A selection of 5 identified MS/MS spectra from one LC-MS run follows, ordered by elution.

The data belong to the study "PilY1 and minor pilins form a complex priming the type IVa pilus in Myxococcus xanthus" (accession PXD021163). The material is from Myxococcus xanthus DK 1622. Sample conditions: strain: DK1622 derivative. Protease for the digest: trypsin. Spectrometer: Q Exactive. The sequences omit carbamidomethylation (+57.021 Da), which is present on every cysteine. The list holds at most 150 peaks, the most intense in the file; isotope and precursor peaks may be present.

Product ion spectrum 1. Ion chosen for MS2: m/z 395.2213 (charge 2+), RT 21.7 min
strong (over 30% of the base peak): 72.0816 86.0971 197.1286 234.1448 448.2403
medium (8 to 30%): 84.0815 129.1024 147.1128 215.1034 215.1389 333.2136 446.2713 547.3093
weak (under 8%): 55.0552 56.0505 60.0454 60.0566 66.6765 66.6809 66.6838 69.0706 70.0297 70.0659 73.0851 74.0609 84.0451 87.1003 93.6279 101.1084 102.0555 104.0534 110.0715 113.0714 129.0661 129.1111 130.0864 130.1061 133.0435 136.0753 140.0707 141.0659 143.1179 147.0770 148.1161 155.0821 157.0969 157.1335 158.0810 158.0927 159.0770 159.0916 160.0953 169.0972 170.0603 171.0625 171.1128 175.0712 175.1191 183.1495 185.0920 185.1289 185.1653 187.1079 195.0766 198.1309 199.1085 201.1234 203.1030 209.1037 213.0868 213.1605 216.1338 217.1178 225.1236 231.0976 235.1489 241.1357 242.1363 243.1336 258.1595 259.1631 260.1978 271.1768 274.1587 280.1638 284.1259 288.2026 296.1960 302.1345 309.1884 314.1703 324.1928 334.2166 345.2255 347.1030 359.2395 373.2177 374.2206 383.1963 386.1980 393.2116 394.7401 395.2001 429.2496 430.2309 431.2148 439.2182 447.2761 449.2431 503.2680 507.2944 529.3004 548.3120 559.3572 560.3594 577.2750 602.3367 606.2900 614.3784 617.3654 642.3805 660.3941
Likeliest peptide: ELVDVSK - 99%
Precursor mass error: +0.1 ppm
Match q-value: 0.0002
From protein: Translation initiation factor IF-2 (infB, Q1DAM6)
Neutral mass: 788.428 Da
Stretches of unproven order: none
Matched peaks:
72.08	immonium V
86.10	immonium L/I
234.14	y2
448.24	y4
547.31	y5
215.14	a2
147.11	y1
333.21	y3
129.10	y1-H2O
215.10	int. VD
84.08	immonium K-NH3
187.11	int. VS
130.09	y1-NH3
216.13	y2-H2O
84.05	immonium E-H2O
102.06	a1
225.12	b2-H2O
449.24	y4 13C
185.17	int. LV-CO
243.13	b2
274.16	y5²⁺
548.31	y5 13C
324.19	b3-H2O
235.15	y2 13C
73.09	immonium V 13C
439.22	b4-H2O
87.10	immonium L/I 13C
430.23	y4-H2O
660.39	y6
302.13	int. DVS
213.16	int. LV
101.11	immonium K
60.05	immonium S
334.22	y3 13C
529.30	y5-H2O
314.17	int. VDV
642.38	y6-H2O
169.10	int. VS-H2O
217.12	y2-NH3
431.21	y4-NH3
148.12	y1 13C
284.13	int. DVS-H2O
130.11	y1-H2O 13C

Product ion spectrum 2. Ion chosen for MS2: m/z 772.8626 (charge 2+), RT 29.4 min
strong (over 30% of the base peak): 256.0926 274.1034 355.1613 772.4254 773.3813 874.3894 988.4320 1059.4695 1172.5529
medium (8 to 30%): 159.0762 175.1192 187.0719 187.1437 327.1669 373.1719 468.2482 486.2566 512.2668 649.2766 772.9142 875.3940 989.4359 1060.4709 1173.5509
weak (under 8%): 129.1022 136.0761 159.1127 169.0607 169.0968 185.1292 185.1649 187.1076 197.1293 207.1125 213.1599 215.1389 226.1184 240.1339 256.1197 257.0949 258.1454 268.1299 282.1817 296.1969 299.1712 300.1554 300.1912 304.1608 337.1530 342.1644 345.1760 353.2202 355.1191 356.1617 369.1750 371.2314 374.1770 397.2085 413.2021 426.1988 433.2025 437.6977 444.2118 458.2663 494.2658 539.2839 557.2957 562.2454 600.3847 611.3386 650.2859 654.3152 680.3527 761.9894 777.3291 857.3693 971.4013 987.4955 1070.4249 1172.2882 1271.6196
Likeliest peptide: DASVLANPQSEEER - 99%
Precursor mass error: -0.5 ppm
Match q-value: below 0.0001
From protein: Adenosylhomocysteinase (ahcY, Q1CY84)
Neutral mass: 1543.711 Da
Stretches of unproven order: D1-A2
Matched peaks:
874.39	y7
1059.47	y9
988.43	y8
256.09	b3-H2O
355.16	b4-H2O
1172.55	y10
274.10	b3
875.39	y7 13C
373.17	b4
1060.47	y9 13C
989.44	y8 13C
1173.55	y10 13C
187.07	b2
175.12	y1
649.28	y5
468.25	b5-H2O
486.26	b5
159.08	a2
437.70	y7²⁺
304.16	y2
213.16	int. VL
187.11	int. SV
539.28	b6-H2O
240.13	int. ASV-H2O
857.37	y7-NH3
159.11	int. SV-CO
433.20	y3
345.18	a4
282.18	int. SVL-H2O
185.16	int. VL-CO
1271.62	y11
258.15	int. ASV
300.19	int. SVL
226.12	int. PQ
185.13	int. LA
371.23	int. ASVL
971.40	y8-NH3
650.29	y5 13C
562.25	y4
257.09	b3-H2O 13C
557.30	b6
299.17	int. LAN
356.16	b4-H2O 13C
777.33	y6
654.32	b7-NH3
374.18	b4 13C
169.06	b2-H2O
169.10	int. SV-H2O

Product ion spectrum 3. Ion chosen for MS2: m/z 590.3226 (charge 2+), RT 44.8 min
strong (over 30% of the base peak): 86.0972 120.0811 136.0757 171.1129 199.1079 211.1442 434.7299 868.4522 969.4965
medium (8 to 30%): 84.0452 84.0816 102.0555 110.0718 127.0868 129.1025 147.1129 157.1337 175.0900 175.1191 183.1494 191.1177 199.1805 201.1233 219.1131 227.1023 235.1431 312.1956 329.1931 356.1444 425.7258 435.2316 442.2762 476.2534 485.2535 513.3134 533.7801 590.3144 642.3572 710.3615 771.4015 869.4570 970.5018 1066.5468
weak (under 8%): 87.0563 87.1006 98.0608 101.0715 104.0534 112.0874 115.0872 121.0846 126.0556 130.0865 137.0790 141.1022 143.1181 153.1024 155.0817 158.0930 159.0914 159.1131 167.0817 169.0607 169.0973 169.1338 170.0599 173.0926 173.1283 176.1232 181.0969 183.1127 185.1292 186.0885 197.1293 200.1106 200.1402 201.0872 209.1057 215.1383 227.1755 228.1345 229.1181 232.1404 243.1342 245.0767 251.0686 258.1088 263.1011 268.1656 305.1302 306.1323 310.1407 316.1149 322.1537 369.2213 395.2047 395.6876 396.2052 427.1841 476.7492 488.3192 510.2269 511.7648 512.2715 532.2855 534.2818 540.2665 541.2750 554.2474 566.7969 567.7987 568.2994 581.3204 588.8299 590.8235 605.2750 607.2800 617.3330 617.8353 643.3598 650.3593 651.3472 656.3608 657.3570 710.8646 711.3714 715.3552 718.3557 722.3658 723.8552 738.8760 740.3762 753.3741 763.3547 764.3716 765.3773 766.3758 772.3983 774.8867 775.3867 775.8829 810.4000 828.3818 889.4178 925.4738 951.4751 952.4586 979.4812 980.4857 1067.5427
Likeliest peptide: IPTPEEALPGR - 99%
Precursor mass error: +0.9 ppm
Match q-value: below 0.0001
From protein: Peptide methionine sulfoxide reductase MsrA (msrA, Q1CWQ0)
Neutral mass: 1178.631 Da
Stretches of unproven order: none
Matched peaks:
434.73	y8²⁺
868.45	y8
86.10	immonium L/I
199.11	int. PT
211.14	b2
969.50	y9
171.11	int. PT-CO
642.36	y6
329.19	y3
869.46	y8 13C
175.12	y1
435.23	y8²⁺ 13C
183.15	a2
227.10	int. PE
84.05	immonium E-H2O
127.09	int. PG-CO
513.31	y5
771.40	y7
102.06	immonium E
312.20	b3
533.78	y10²⁺
1066.55	y10
485.25	y9²⁺
157.13	int. AL-CO
970.50	y9 13C
442.28	y4
476.25	y9-H2O²⁺
356.14	int. PEE
425.73	y8-H2O²⁺
155.08	int. PG
268.17	int. LPG
87.10	immonium L/I 13C
181.10	int. PT-H2O
112.09	immonium R-NH3
643.36	y6 13C
772.40	y7 13C
173.09	int. EA-CO
427.18	int. PEEA
176.12	y1 13C
1067.54	y10 13C
540.27	int. PEEAL
185.13	int. AL
534.28	y10²⁺ 13C
201.09	int. EA
158.09	y1-NH3
232.14	y2
200.11	int. PT 13C
581.32	prec-H2O²⁺
554.25	int. PTPEE

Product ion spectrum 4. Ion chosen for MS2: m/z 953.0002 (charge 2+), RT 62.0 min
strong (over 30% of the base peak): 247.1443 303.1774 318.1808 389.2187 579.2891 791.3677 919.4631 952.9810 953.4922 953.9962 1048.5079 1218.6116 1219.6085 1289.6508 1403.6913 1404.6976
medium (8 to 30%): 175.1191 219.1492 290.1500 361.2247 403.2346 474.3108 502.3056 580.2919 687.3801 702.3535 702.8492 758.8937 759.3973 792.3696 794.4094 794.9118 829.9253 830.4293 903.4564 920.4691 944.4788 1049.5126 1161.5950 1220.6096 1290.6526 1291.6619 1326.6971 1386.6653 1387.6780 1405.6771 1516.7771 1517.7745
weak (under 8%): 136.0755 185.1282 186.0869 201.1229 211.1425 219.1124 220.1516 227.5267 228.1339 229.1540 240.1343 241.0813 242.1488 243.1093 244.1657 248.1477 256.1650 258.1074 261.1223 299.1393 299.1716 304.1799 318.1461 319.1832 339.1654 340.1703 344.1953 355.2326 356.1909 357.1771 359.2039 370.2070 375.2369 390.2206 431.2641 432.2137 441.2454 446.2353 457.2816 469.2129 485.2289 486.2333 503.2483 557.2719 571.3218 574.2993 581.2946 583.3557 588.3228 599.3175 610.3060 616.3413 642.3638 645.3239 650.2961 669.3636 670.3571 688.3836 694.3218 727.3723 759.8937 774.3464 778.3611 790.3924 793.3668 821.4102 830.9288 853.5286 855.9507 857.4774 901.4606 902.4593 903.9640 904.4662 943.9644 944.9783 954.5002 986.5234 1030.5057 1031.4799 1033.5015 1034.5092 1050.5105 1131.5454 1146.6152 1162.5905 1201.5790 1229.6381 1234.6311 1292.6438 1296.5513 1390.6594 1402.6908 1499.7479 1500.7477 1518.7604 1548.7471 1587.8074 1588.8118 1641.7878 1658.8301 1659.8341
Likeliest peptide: VFAALNAGLEKPDFEQR - 99%
Precursor mass error: +3.5 ppm
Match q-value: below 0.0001
From protein: Protein-export membrane protein SecF (secF, Q1D3B7)
Neutral mass: 1903.986 Da
Stretches of unproven order: none
Matched peaks:
791.37	y6
1218.61	y10
318.18	b3
1403.69	y12
579.29	y4
247.14	b2
389.22	b4
1404.70	y12 13C
303.18	y2
1219.61	y10 13C
1289.65	y11
1048.51	y8
919.46	y7
1290.65	y11 13C
219.15	a2
1516.78	y13
792.37	y6 13C
175.12	y1
829.93	y15²⁺
290.15	int. FAA
1161.60	y9
830.43	y15²⁺ 13C
1386.67	y12-NH3
794.41	y14²⁺
702.35	y12²⁺
944.48	prec-NH3²⁺
1517.77	y13 13C
403.23	int. FAAL
1387.68	y12-NH3 13C
361.22	a4
920.47	y7 13C
474.31	a5
1291.66	y11 13C2
1049.51	y8 13C
687.38	b7
758.89	y13²⁺
580.29	y4 13C
794.91	y14²⁺ 13C
702.85	y12²⁺ 13C
1220.61	y10 13C2
502.31	b5
903.46	y16²⁺
759.40	y13²⁺ 13C
1326.70	b13
319.18	b3 13C
1658.83	y15
670.36	b7-NH3
599.32	b6-NH3
1162.59	y9 13C
727.37	b8-NH3
432.21	y3
390.22	b4 13C
1587.81	y14
1659.83	y15 13C
616.34	b6
299.17	int. ALN
256.17	int. AAL
944.98	prec-NH3²⁺ 13C
694.32	y5
219.11	int. FA
986.52	b10
186.09	int. NA
228.13	int. LN
258.11	int. EQ
370.21	int. AALN
669.36	b7-H2O
248.15	b2 13C
356.19	int. LNAG
1588.81	y14 13C
793.37	y6 13C2
645.32	y11²⁺
304.18	y2 13C
243.11	int. NAG
1499.75	y13-NH3
901.46	y7-H2O
903.96	y16²⁺ 13C
904.47	y16²⁺ 13C2
185.13	int. AL
242.15	int. AGL
821.41	y15-NH3²⁺
1500.75	y13-NH3 13C
1030.51	y8-H2O
759.89	y13²⁺ 13C2
220.15	a2 13C
857.48	b9
1050.51	y8 13C2
1201.58	y10-NH3
581.29	y4 13C2
688.38	b7 13C
1031.48	y8-NH3
830.93	y15²⁺ 13C2
774.35	y6-NH3
Probably co-isolated: EVQEQGSLMLNDLSPSR/2 at m/z 951.96, with b3 357.18, y3 359.20, y4 446.24, b15 1641.79

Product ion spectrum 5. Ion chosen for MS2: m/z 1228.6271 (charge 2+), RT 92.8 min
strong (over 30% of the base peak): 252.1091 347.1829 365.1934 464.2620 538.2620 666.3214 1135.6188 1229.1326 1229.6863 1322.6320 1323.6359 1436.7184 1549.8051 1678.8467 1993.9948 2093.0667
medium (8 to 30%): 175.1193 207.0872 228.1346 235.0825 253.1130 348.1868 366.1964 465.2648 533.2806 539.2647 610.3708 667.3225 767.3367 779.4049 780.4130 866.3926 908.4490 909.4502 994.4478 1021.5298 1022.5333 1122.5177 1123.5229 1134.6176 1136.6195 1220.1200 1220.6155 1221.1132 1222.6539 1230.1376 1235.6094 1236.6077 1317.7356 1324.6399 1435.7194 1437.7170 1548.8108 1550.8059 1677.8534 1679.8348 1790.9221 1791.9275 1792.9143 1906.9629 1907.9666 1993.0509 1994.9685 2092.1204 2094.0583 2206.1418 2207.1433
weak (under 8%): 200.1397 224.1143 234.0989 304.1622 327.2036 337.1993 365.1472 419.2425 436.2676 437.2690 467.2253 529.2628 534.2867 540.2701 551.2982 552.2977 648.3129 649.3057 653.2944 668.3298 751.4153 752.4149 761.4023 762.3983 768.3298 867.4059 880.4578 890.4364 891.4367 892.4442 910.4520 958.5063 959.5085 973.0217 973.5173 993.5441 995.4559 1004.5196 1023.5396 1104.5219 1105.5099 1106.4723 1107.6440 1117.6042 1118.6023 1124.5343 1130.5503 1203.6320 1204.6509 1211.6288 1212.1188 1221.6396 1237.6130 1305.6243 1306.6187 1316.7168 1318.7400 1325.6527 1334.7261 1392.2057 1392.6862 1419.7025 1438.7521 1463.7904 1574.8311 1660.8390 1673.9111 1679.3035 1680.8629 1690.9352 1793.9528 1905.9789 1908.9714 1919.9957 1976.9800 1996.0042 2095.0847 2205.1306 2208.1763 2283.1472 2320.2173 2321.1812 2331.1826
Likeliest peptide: HNIVSDIELISIQQVNDAYER - 99%
Precursor mass error: +2.2 ppm
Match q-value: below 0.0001
From protein: Oxidoreductase, zinc-binding dehydrogenase family (MXAN_7323, Q1CVY7)
Neutral mass: 2455.240 Da
Stretches of unproven order: H1-N2
Matched peaks:
252.11	b2
1323.64	y11 13C
365.19	b3
1322.63	y11
464.26	b4
347.18	b3-H2O
538.26	y4
666.32	b6
1436.72	y12 13C
1135.62	b10 13C
1549.81	y13 13C
1022.53	b9 13C
908.45	b8
1021.53	b9
1122.52	y9
1134.62	b10
1324.64	y11 13C2
1123.52	y9 13C
1435.72	y12
779.40	b7
175.12	y1
1220.62	prec-NH3²⁺ 13C
465.26	b4 13C
1677.85	y14
667.32	b6 13C
1548.81	y13
539.26	y4 13C
909.45	b8 13C
1236.61	y10 13C
767.34	y6
366.20	b3 13C
253.11	b2 13C
1221.11	prec-NH3²⁺ 13C2
1235.61	y10
780.41	b7 13C
1550.81	y13 13C2
1790.92	y15
235.08	b2-NH3
348.19	b3-H2O 13C
1437.72	y12 13C2
1220.12	prec-NH3²⁺
228.13	int. NI
1136.62	b10 13C2
994.45	y8
866.39	y7
533.28	b5-H2O
995.46	y8 13C
551.30	b5
467.23	y3
751.42	a7
436.27	a4
653.29	y5
1221.64	b11
1316.72	b12-H2O
304.16	y2
648.31	b6-H2O
337.20	a3
1124.53	y9 13C2
1023.54	b9 13C2
993.54	a9
224.11	a2
1004.52	b9-NH3
1660.84	y14-NH3
752.41	a7 13C
327.20	int. NIV
200.14	int. NI-CO
552.30	b5 13C
880.46	a8
1334.73	b12
1203.63	b11-H2O
668.33	b6 13C2
1905.98	y16
761.40	b7-H2O
534.29	b5-H2O 13C
234.10	b2-H2O
1237.61	y10 13C2
1104.52	y9-H2O
1117.60	b10-NH3
910.45	b8 13C2
1306.62	y11-NH3 13C
890.44	b8-H2O
1305.62	y11-NH3
1118.60	b10-NH3 13C
1325.65	y11 13C3
437.27	a4 13C
540.27	y4 13C2
2205.13	y19